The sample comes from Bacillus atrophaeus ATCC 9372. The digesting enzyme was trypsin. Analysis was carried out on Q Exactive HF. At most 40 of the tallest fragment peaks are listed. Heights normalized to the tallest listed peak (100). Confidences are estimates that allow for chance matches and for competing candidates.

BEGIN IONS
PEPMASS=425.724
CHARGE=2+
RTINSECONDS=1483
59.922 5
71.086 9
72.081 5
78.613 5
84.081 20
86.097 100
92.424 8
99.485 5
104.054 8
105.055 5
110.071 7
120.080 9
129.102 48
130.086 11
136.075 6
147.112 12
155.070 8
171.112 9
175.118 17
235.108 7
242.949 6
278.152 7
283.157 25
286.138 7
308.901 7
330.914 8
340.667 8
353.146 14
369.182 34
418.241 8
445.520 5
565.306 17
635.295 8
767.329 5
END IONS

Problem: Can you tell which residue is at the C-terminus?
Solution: Arginine, i.e. R.

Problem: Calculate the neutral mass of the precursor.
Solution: 849.433 Da, calculated as (m/z − 1.00728) × 2.

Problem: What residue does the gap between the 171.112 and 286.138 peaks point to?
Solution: The peaks are 115.026 apart, matching aspartate (D) with residue mass 115.027.

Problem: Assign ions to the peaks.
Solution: 175.118 (y1) | 418.241 (y3) | 565.306 (y4) | 283.157 (y4^2) | 340.667 (y5^2) | 369.182 (y6^2) | 171.112 (b2) | 286.138 (b3) | 84.081 (imm. K-NH3) | 86.097 (imm. L/I) | 120.080 (imm. F)

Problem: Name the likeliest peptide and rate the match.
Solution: LGDFKDR
How sure: secure

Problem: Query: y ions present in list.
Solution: y1, y3, y4, y5 and y6.